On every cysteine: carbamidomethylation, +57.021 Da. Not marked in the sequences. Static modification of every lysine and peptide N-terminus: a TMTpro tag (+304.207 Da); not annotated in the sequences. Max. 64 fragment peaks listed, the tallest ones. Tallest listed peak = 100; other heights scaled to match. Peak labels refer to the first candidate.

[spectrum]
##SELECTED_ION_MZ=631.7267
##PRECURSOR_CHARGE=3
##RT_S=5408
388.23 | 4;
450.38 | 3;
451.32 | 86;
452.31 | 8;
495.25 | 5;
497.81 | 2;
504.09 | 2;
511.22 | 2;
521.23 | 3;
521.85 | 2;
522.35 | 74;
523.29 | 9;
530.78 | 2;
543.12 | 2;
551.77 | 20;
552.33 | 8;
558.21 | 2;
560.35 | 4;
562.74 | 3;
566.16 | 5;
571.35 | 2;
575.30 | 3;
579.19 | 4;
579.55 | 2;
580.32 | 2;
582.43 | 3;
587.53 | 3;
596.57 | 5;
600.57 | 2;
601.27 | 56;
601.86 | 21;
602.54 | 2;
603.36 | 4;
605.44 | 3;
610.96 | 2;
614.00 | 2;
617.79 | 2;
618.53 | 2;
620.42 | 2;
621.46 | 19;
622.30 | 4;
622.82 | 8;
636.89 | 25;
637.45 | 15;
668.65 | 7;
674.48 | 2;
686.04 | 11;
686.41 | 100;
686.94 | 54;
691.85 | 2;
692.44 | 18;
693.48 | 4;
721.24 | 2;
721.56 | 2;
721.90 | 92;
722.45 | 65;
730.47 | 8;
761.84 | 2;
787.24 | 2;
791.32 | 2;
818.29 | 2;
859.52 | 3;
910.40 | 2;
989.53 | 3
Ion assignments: y1 +K (451.32) | y2 +A (522.35) | y3 +V (621.46) | y4 +A (692.44) | y9^2+ (582.43) | b3 +ALA (560.35) | b5 +AV (730.47) | b8 +SGD (989.53) | b8^2+ (495.25) | b9^2+ +L (551.77) | b10^2+ +V (601.27) | b11^2+ +A (636.89) | b12^2+ +V (686.41) | b13^2+ +A (721.90) | y10-18^2+ (622.82) | y1 M+1 (452.31) | y2 M+1 (523.29) | y3 M+1 (622.30) | y4 M+1 (693.48)
Potential peptides:
  ALAAVSGDLVAVAK - near certain
Chemical formula: C73[13C]14H151N17[15N]4O24 | Monoisotopic mass: 1892.1592 Da | Explained intensity: 67% | Bond coverage: 8 of 13 | Protein match: Aminotransferase (KY5_4777c, A0A291QEE0) | Residues: 300-313 | Species: Streptomyces formicae | Peptide ends: one end was not made by the enzyme

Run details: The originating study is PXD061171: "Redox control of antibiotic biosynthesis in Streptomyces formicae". Source species: Streptomyces formicae. Experimental condition: material: whole-cell biomass; medium: SFM agar; time: 5 days growth. Cleavage enzyme: trypsin. The instrument in this experiment was Orbitrap Eclipse; ions were fragmented by CID. Fragment m/z values are accurate only to about 0.5.